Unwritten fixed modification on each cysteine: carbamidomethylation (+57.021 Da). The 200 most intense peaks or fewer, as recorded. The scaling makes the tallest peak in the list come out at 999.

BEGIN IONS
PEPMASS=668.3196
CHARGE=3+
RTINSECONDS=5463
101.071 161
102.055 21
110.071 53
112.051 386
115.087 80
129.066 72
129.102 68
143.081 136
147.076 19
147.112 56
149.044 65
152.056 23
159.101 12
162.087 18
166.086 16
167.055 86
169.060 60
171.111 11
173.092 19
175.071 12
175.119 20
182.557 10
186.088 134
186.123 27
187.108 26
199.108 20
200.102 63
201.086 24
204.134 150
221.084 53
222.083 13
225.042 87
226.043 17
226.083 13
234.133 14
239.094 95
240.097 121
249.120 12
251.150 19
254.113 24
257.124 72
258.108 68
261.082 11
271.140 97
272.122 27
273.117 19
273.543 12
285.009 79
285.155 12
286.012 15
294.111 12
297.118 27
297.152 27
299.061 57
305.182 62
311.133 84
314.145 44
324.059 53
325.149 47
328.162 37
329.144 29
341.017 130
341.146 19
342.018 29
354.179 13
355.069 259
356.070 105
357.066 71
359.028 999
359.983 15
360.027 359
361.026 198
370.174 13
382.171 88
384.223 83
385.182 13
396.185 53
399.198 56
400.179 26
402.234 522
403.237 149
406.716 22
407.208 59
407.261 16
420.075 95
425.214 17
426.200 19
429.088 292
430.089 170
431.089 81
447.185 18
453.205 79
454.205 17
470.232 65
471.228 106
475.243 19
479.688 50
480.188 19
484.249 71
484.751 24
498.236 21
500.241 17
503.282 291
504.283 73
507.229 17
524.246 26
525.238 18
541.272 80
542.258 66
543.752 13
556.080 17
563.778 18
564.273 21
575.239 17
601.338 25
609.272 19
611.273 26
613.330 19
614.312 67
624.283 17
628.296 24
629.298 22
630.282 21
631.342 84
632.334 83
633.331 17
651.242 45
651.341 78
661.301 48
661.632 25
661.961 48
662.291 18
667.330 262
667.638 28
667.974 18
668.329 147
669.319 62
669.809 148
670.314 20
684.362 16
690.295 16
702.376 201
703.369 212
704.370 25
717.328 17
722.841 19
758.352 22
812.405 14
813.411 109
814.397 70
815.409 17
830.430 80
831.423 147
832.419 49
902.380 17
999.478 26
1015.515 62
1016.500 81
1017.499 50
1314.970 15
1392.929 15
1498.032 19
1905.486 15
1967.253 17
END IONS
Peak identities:
101.071	imm Q
115.087	a2
129.102	y1-H2O
143.081	b2
147.112	y1
186.123	y2-H2O
187.108	y2-NH3
204.134	y2
254.113	b3-NH3
271.140	b3
273.117	int(SGQ)
305.182	y3
314.145	int(QGQ)
328.162	int(AQQ)
329.144	int(QQ[Deamidated]A)
382.171	b4-NH3
384.223	y4-H2O
399.198	b4
402.234	y4
403.237	y4 13C
407.208	y8-H2O^2
453.205	b5-NH3
454.205	b5-NH3 13C
470.232	b5
500.241	y10-NH3^2
503.282	y5
504.283	y5 13C
524.246	b6-NH3
541.272	b6
563.778	y11-H2O^2
564.273	y11-NH3^2
611.273	b7-NH3
613.330	y6-H2O
614.312	y6-NH3
631.342	y6
684.362	y7-H2O
702.376	y7
722.841	y15-H2O^2
758.352	y16-H2O^2
813.411	y8-H2O
814.397	y8-NH3
831.423	y8
832.419	y8 13C
999.478	y10-NH3
1016.500	y10
1017.499	y10 13C
Proposed sequence: AAQQAASSSGQGQQ[Deamidated]AQTPTGK (prob. 0.80) / AAQQAASSSGQGQ[Deamidated]QAQTPTGK (prob. 0.10) / AAQQAASSSGQ[Deamidated]GQQAQTPTGK (prob. 0.05)
Organism: Homo sapiens; Neutral mass: 2001.937 Da

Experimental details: The sample was sourced from Homo sapiens. Enzyme used for proteolysis: trypsin. The fragmentation method was HCD.